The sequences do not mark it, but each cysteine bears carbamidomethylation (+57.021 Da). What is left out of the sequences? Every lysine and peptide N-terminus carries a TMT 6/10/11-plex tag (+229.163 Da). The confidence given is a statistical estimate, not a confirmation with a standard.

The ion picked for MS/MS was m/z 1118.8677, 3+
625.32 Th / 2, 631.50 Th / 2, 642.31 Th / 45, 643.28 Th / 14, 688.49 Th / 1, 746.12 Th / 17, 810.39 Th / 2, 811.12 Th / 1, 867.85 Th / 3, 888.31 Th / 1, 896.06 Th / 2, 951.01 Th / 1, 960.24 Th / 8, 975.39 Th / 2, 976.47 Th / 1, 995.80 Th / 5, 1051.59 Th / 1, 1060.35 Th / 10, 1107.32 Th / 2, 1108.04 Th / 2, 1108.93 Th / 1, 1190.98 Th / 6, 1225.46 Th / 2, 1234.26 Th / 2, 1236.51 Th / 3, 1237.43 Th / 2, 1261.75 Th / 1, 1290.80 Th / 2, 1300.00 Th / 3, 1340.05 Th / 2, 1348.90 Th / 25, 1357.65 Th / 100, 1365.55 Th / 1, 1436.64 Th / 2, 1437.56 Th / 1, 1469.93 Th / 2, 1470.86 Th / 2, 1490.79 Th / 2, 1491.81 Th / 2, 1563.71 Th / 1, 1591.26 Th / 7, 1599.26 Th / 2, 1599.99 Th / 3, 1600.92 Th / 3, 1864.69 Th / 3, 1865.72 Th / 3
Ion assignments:
642.31 → y5
975.39 → y8
1236.51 → y10
1864.69 → y16
631.50 → b8++
746.12 → b10++
896.06 → b13++
960.24 → b14++
995.80 → b15++
1060.35 → b16++
1190.98 → b18++
1300.00 → b20++
1348.90 → b21-NH3++
643.28 → y5 M+1
976.47 → y8 M+1
1237.43 → y10 M+1
1865.72 → y16 M+1
Suggested sequence: SVGSNKTENDENGQAENFSMDPQLER, confident, 99%
PTMs: only the fixed ones; Calculated monoisotopic mass: 3353.5836 Da; Matched intensity: 49%; Backbone bonds with an ion: 9 of 25; Measured neutral mass: 3353.581 Da; Order not fixed by the main ion series: S1-E8, N9-D10, E11-G13, N17-F18, S19-M20, P22-R26

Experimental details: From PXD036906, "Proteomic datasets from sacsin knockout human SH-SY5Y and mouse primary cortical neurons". Source organism: Mus musculus. Protease: trypsin. Fragment ions were generated by CID. MS2 resolution: low (0.5 m/z tolerance).